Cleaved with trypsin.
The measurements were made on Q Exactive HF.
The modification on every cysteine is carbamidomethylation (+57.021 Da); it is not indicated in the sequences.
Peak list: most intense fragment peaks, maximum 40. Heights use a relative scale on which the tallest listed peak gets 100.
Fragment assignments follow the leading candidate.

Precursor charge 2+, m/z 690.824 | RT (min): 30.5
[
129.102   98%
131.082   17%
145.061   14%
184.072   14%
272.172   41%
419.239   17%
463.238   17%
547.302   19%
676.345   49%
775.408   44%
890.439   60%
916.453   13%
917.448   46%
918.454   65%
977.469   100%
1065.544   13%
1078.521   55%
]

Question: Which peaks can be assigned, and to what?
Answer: 977.469 (y(8)), 890.439 (y(7)), 1078.521 (y(9)), 676.345 (y(5)), 775.408 (y(6)), 272.172 (y(2)), 547.302 (y(4)), 419.239 (y(3)), 145.061 (b(2)), 184.072 (b(3)-H2O)

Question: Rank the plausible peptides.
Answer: GSGTTSDVEQFPR
Reliability: confident, 99%
Could also be: none

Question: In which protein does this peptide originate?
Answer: Alkanal monooxygenase subunit alpha (MLI01_29310, A0A4Y4B8Y8, Microbacterium maritypicum), residues 135 to 147; number of other genes with the same peptide: 3.

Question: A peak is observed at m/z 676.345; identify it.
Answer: m/z 676.345: y(5), the last 5 residues (EQFPR), charge 1+.

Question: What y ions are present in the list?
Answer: y2, y3, y4, y5, y6, y7, y8 and y9.

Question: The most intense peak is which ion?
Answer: m/z 977.469 is y(8): the last 8 residues (SDVEQFPR), charge 1+.